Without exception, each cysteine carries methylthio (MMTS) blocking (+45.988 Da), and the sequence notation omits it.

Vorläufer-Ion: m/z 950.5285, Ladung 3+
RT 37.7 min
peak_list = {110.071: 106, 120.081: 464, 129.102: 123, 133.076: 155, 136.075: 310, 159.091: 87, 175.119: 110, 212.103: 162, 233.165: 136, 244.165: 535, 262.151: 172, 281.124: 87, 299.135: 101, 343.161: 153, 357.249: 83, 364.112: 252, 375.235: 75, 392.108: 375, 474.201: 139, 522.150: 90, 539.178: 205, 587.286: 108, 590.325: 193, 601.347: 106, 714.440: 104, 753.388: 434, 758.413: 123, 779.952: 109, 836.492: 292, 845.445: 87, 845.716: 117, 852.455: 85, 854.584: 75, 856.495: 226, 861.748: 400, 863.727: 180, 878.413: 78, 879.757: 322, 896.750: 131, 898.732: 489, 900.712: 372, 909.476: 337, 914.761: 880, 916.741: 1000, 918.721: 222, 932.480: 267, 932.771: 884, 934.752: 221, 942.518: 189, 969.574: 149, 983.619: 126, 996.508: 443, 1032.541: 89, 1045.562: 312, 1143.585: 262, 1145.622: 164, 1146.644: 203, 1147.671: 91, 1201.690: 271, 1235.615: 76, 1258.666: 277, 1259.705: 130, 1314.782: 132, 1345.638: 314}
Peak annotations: y2 = 244.165 | y3 = 357.249 | y8 = 854.584 | y9 = 983.619 | b9 = 1032.541 | b10 = 1145.622 | b15 2+ = 852.455 | y1-H2O = 129.102 | a2 = 233.165 | immonium F = 120.081 | immonium Y = 136.075
Candidate: LFQSIEKEGILPNSFYEASIILIPK
Posterior probability: 0.70

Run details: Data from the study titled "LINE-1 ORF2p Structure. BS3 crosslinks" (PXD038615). The sample derives from Homo sapiens. Conditions of this sample: material: purified full-length ORF2p protein; treatment: BS3 cross-linker. Proteins were proteolysed with trypsin. Setup: Orbitrap Exploris 480, HCD.